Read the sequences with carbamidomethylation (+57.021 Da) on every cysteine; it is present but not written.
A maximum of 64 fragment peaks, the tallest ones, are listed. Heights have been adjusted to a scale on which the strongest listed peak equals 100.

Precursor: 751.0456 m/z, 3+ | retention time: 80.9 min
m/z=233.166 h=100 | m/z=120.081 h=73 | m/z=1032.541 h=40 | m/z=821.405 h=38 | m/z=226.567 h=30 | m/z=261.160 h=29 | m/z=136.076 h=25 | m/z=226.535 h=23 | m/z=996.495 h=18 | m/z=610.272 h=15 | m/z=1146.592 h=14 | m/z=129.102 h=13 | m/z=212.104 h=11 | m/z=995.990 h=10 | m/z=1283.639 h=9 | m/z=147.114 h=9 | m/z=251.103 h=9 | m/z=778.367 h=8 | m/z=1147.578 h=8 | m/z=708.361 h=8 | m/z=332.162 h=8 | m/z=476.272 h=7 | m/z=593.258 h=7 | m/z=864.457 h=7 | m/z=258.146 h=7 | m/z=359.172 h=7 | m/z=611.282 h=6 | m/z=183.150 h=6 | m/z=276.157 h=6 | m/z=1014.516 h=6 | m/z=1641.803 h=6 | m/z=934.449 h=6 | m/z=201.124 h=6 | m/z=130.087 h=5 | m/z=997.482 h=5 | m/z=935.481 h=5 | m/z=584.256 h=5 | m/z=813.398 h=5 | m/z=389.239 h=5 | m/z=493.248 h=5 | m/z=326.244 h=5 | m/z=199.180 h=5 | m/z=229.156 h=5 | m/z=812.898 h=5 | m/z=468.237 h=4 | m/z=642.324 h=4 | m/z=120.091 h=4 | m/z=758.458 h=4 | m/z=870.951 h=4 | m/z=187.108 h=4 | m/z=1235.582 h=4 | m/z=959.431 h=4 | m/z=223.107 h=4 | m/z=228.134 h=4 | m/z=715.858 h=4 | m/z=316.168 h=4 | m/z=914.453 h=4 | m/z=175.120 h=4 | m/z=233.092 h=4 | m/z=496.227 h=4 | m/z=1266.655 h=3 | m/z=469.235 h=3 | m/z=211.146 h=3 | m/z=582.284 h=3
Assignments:
y1 +K: 147.114
y2 +E: 276.157
y3 +L: 389.239
y4 +S: 476.272
y6 +TM: 708.361
y8 +GV: 864.457
y9 +A: 935.481
y10 +P: 1032.541
y11 +N: 1146.592
y12 +H: 1283.639
y12++: 642.324
y13++ +F: 715.858
y15 +PN: 1641.803
y16++ +V: 870.951
y17++ +S: 914.453
y18++ +Y: 995.990
b2 +FI: 261.160
y1-H2O: 129.102
y1-NH3: 130.087
y2-H2O: 258.146
y10-H2O: 1014.516
y15-NH3++: 812.898
b4-H2O: 493.248
a2: 233.166
int SV: 187.108
int VT: 201.124
int PN: 212.104
int YS-CO: 223.107
int AGV: 228.134
int YS-H2O: 233.092
int YS: 251.103
int VTM: 332.162
int PNF: 359.172
int PNFH: 496.227
int PNFHN: 610.272
immonium F: 120.081
immonium Y: 136.076
y15-NH3++ iso1: 813.398
y18++ iso1: 996.495
Peptide call: FIYSVPNFHNPAGVTMSLEK
Estimated confidence: 99%
Alternative assignments: -
Chemical formula: C104H155N25O29S
Mass error: +0.3 ppm
Share of listed intensity explained: 72%
Cleavages seen: 15 of 19
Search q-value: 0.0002
Species: Fervidobacterium changbaicum

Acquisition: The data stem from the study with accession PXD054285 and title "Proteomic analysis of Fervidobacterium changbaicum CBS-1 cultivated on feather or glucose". Sampled organism(s): Fervidobacterium changbaicum. Conditions of this sample: strain: CBS-1; genome: CP026721. Protease: trypsin. Recorded on Orbitrap Exploris 480.